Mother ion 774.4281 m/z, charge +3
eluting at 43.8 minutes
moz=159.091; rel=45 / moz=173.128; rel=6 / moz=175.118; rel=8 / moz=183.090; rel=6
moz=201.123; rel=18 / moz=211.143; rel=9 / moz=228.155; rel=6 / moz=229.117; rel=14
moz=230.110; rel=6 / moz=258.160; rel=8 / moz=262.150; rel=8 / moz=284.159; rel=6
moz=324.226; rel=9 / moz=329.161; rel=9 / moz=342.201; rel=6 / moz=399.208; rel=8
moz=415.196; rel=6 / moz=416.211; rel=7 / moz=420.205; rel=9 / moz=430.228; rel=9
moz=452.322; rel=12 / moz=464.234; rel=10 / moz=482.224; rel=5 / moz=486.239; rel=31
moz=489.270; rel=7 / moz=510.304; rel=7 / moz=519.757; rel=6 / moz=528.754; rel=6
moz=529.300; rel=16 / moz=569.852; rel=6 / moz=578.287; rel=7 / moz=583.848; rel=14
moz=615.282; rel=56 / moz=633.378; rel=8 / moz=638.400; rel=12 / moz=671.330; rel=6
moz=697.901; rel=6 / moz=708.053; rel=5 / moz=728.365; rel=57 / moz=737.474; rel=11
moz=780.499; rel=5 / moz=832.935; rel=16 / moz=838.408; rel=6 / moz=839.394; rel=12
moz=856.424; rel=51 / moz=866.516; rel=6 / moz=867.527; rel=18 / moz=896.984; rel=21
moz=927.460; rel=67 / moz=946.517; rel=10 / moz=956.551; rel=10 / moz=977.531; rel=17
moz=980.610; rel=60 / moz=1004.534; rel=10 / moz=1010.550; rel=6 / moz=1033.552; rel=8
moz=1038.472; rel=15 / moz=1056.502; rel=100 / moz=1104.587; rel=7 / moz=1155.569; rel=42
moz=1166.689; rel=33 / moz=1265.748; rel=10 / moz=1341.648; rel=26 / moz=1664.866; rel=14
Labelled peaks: 175.118 [y1 +R] | 262.150 [y2 +S] | 399.208 [y3 +H] | 486.239 [y4 +S] | 615.282 [y5 +E] | 728.365 [y6 +I] | 856.424 [y7 +Q] | 927.460 [y8 +A] | 464.234 [y8++] | 1056.502 [y9 +E] | 528.754 [y9++] | 1155.569 [y10 +V] | 578.287 [y10++] | 1341.648 [y11 +W] | 671.330 [y11++] | 1664.866 [y14 +PLI] | 832.935 [y14++] | 896.984 [y15++ +K] | 946.517 [y16++ +V] | 1010.550 [y17++ +Q] | 1104.587 [y19++ +ST] | 201.123 [b2 +LS] | 430.228 [b4 +TQ] | 529.300 [b5 +V] | 867.527 [b8 +KPL] | 980.610 [b9 +I] | 1166.689 [b10 +W] | 583.848 [b10++] | 1265.748 [b11 +V] | 633.378 [b11++] | 697.901 [b12++ +E] | 838.408 [y7-H2O] | 839.394 [y7-NH3] | 420.205 [y7-NH3++] | 284.159 [b3-H2O] | 173.128 [a2] | 211.143 [int. PL] | 229.117 [int. VE] | 230.110 [int. TQ] | 324.226 [int. PLI] | 415.196 [int. WVE] | 416.211 [int. STQV] | 452.322 [int. KPLI] | 510.304 [int. PLIW] | 159.091 [W immonium]
Sequence: LSTQVKPLIWVEAQIESHSR, 99%
Mods: none
Calculated monoisotopic mass: 2320.2539 Da
Precursor error: +3.7 ppm
Share of listed intensity explained: 85%
Order not fixed by the main ion series: P7-L8

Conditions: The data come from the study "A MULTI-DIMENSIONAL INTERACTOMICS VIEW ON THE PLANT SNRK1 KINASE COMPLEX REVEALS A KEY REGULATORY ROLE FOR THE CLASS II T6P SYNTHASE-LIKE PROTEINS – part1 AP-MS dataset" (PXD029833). The origin of the sample is Arabidopsis thaliana. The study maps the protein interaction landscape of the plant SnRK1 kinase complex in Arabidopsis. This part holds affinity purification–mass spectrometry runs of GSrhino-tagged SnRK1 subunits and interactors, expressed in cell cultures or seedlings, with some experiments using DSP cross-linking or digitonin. Proteolytic enzyme: trypsin.